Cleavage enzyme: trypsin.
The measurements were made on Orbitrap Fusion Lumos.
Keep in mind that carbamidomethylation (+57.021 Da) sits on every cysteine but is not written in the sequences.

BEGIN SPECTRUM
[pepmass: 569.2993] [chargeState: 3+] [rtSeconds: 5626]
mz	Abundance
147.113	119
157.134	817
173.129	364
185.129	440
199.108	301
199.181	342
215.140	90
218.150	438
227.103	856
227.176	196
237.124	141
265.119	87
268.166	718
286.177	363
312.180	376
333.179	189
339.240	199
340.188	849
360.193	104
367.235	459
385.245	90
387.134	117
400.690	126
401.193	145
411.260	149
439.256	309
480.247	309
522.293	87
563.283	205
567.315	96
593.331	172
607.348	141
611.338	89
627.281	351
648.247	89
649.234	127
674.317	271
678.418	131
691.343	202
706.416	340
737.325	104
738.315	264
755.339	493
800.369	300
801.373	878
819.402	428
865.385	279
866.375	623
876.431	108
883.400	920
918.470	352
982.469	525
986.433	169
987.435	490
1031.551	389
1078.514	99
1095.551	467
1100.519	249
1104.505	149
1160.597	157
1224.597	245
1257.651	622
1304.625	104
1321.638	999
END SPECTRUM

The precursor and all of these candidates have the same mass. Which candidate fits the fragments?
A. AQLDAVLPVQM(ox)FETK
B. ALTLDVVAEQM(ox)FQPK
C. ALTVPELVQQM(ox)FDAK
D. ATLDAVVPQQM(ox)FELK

C.

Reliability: 99%
Ion assignments:
147.113  y(1)
218.150  y(2)
333.179  y(3)
480.247  y(4)
627.281  y(5)
755.339  y(6)
883.400  y(7)
982.469  y(8)
1095.551  y(9)
1224.597  y(10)
1321.638  y(11)
185.129  b(2)
286.177  b(3)
385.245  b(4)
611.338  b(6)
563.283  y(5)-CH4SO
691.343  y(6)-CH4SO
737.325  y(6)-H2O
738.315  y(6)-NH3
819.402  y(7)-CH4SO
865.385  y(7)-H2O
866.375  y(7)-NH3
918.470  y(8)-CH4SO
1031.551  y(9)-CH4SO
1160.597  y(10)-CH4SO
1257.651  y(11)-CH4SO
1304.625  y(11)-NH3
268.166  b(3)-H2O
367.235  b(4)-H2O
593.331  b(6)-H2O
706.416  b(7)-H2O
157.134  a(2)
199.108  internal PE-CO
215.140  internal LT
227.103  internal PE
340.188  internal PEL
411.260  internal LTVP
439.256  internal VPEL
567.315  internal PELVQ